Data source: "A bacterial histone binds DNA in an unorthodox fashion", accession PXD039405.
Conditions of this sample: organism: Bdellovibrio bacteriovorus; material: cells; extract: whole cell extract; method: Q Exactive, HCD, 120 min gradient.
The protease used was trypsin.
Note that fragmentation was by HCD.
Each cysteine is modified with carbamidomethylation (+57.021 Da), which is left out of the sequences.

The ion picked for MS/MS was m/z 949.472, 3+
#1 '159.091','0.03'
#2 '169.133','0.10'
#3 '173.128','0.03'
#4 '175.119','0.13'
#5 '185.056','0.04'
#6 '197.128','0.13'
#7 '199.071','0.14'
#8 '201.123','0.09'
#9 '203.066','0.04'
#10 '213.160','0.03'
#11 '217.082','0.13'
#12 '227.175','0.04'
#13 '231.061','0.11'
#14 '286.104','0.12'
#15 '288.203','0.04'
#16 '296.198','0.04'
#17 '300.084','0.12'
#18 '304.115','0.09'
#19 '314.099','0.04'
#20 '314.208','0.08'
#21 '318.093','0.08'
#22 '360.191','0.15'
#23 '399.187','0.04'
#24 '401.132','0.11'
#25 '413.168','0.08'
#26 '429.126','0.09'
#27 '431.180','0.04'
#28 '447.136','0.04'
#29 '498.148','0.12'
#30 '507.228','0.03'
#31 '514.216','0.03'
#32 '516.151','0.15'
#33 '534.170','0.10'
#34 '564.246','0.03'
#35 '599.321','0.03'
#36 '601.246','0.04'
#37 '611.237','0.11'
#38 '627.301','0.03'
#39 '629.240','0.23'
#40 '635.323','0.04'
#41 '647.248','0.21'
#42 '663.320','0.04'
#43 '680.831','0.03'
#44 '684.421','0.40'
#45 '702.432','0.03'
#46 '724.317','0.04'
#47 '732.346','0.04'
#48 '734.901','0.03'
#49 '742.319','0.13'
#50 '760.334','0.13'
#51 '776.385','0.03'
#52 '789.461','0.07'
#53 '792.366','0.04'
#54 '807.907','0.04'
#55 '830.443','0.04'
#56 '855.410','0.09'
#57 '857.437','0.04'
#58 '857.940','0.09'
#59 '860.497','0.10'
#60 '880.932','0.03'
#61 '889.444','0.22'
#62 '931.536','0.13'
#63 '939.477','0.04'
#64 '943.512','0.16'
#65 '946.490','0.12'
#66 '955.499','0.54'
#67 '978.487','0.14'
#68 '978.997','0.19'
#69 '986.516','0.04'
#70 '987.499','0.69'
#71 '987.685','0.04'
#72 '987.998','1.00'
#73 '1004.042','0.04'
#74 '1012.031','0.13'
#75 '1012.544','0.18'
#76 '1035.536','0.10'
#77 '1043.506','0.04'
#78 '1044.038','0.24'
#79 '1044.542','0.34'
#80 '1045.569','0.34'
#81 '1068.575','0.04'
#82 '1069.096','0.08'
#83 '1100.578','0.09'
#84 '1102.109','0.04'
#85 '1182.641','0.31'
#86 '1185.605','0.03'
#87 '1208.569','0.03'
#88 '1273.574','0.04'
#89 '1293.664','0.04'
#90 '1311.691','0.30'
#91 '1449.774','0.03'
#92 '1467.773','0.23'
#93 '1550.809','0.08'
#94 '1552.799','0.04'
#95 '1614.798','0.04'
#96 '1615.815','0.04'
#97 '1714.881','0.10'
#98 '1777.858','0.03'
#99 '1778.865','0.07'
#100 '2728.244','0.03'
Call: DDSESLLLPVYM[Oxidation]GVEHNAASW[Oxidation]LVLR
Confidence in the match: leaning
Close rivals: none found
Measured neutral mass: 2845.394 Da
Peak assignments:
159.091: Imm-W
169.133: internal PV-CO
173.128: internal SL-CO
175.119: y1
197.128: internal PV
199.071: internal SE-H2O
201.123: internal SL
203.066: a2
213.160: internal LV
217.082: internal SE
227.175: internal LL
231.061: b2
286.104: internal SES-H2O
288.203: y2
296.198: internal SLL-H2O
300.084: b3-H2O
304.115: internal SES
314.208: internal SLL
318.093: b3
360.191: internal PVY
429.126: b4-H2O
447.136: b4
507.228: internal PVYM[Oxidation]
516.151: b5-H2O
534.170: b5
564.246: internal PVYM[Oxidation]G
629.240: b6-H2O
647.248: b6
663.320: internal PVYM[Oxidation]GV
702.432: y5
732.346: a7
742.319: b7-H2O
760.334: b7
789.461: y6
807.907: y14²⁺
855.410: b8-H2O
857.437: y15-CH4SO²⁺
860.497: y7
880.932: y15-NH3²⁺
889.444: y15²⁺
931.536: y8
955.499: y17-CH4SO²⁺
978.487: y17-H2O²⁺
978.997: y17-NH3²⁺
987.499: y17²⁺
987.998: y17²⁺ iso1
1035.536: y18-NH3²⁺
1044.038: y18²⁺
1044.542: y18²⁺ iso1
1045.569: y9
1100.578: y19²⁺
1182.641: y10
1293.664: y11-H2O
1311.691: y11
1449.774: y13-H2O
1467.773: y13
1550.809: y14-CH4SO
1614.798: y14
1615.815: y14 iso1
1777.858: y15